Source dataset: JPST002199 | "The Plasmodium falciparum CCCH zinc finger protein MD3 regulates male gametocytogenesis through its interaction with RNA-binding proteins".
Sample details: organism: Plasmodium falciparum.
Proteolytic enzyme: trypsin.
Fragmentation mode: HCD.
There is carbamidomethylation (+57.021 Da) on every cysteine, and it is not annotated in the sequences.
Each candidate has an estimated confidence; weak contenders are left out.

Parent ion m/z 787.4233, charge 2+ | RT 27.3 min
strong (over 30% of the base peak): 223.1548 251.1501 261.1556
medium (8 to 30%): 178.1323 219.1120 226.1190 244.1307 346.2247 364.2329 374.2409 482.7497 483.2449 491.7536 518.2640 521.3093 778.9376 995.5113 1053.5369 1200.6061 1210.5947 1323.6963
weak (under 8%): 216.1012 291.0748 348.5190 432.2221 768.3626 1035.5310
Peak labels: y2 261.1556; y3 374.2409; y4 521.3093; y9 995.5113; y11 1210.5947; y12 1323.6963; b2 251.1501; b3 364.2329; b9^2 491.7536; b10 1053.5369; b11 1200.6061; y2-NH3 244.1307; b3-H2O 346.2247; b8-H2O^2 432.2221; b9-H2O^2 482.7497; b9-NH3^2 483.2449; b10-H2O 1035.5310; b10-H2O^2 518.2640; a2 223.1548; internal AF 219.1120
Candidate sequences:
1. HLLNTSTNTAFLNK [99%]
Calculated mass: 1572.8260 Da | Explained intensity: 88% | Cleavages seen: 7 of 13 | Residues the ladder does not order: H1-L2, N4-T5, S6-T9, N13-K14